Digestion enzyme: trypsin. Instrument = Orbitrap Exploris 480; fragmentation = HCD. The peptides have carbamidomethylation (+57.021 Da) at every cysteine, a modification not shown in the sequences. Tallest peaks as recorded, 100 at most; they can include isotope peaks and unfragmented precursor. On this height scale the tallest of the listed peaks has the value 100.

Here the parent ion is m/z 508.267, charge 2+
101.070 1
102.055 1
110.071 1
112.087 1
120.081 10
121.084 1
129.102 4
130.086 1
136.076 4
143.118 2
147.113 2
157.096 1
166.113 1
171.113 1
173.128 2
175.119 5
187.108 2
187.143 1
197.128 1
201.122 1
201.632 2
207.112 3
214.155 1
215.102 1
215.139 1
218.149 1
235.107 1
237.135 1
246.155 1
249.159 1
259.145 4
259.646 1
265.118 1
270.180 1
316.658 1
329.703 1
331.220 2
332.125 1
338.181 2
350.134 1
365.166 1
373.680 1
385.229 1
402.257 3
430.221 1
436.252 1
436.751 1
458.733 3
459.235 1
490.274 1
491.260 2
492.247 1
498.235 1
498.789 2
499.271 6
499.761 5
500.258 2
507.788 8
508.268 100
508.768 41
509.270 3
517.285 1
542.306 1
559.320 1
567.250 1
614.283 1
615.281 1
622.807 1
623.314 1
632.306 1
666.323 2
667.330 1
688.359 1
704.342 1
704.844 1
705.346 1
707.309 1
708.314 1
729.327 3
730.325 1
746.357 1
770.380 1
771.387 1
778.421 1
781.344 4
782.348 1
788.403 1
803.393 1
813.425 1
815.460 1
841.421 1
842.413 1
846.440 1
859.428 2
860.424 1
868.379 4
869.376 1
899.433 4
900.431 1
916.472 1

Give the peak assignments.
175.119: y1
246.155: y2
402.257: y3
517.285: y4
259.145: y4(2+)
632.306: y5
316.658: y5(2+)
746.357: y6
373.680: y6(2+)
859.428: y7
430.221: y7(2+)
916.472: y8
458.733: y8(2+)
157.096: b2
270.180: b3
614.283: b6
770.380: b7
841.421: b8
385.229: y3-NH3
615.281: y5-NH3
729.327: y6-NH3
365.166: y6-NH3(2+)
842.413: y7-NH3
899.433: y8-NH3
129.102: a2
813.425: a8
499.271: prec-H2O(2+)
499.761: prec-NH3(2+)
508.268: prec(2+)
112.087: imm(R-NH3)
259.646: y4(2+) M+1
459.235: y8(2+) M+1
500.258: prec-NH3(2+) M+1
508.768: prec(2+) M+1
509.270: prec(2+) M+2
730.325: y6-NH3 M+1
771.387: b7 M+1
860.424: y7 M+1
900.431: y8-NH3 M+1

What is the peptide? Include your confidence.
VGLNDDRAR (confidence 0.99)